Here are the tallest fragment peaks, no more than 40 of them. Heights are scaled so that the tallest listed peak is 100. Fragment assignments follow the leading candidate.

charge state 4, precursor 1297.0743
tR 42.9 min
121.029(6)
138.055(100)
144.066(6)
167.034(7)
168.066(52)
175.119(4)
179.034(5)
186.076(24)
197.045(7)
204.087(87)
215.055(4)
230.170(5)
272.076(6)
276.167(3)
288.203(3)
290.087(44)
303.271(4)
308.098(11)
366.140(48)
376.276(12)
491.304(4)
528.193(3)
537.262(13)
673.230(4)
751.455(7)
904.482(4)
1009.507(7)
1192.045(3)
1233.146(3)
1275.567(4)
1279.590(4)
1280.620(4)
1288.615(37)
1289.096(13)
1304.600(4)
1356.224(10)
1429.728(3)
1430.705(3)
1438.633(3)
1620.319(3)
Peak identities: no ion series assigned
Ranked matches: not identified

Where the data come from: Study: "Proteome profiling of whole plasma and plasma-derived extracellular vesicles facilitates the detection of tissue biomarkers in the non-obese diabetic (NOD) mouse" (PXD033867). This one is from Mus musculus. Protein cleavage by trypsin. These are HCD spectra acquired on Q Exactive HF.